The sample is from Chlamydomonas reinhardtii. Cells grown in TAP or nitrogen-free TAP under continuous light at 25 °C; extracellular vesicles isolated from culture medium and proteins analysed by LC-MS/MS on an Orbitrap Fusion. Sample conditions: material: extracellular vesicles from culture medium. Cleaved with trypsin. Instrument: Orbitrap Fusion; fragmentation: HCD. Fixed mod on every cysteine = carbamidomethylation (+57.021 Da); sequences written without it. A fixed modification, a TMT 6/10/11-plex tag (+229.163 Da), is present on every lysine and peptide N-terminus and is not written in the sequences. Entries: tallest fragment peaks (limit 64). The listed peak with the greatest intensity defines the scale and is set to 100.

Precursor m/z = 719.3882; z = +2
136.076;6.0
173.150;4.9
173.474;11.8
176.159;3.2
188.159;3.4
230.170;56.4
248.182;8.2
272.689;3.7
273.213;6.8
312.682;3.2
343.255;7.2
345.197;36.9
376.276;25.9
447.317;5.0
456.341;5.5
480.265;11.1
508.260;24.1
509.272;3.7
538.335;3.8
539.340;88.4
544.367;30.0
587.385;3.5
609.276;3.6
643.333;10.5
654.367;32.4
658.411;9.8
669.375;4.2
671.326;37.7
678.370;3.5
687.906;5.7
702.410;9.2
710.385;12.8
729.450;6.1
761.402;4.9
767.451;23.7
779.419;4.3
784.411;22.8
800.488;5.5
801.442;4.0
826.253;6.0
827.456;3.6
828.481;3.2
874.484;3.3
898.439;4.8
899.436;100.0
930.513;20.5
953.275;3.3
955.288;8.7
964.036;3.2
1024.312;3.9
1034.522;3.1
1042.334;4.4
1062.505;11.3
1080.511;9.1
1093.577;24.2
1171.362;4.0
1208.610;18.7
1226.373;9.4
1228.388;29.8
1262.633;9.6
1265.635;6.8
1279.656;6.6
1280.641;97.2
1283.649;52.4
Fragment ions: 136.076: Imm-Y; 230.170: whole tag; 345.197: b(1); 376.276: y(1); 480.265: a(2); 508.260: b(2); 539.340: y(2); 643.333: a(3); 654.367: y(3); 671.326: b(3); 710.385: prec-H2O^2+; 767.451: y(4); 784.411: b(4); 899.436: b(5); 930.513: y(5); 1062.505: b(6); 1093.577: y(6)
Interpretation: DYYIDYK - very high, 99%
Chemical formula: C63[13C]8H102N10[15N]2O19
Calculated monoisotopic mass: 1436.7593 Da
Precursor error: +1.8 ppm
Bond coverage: 6 of 6
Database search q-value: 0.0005
Taxon: Chlamydomonas reinhardtii
Neutral mass: 1436.762 Da
Order not fixed by the main ion series: none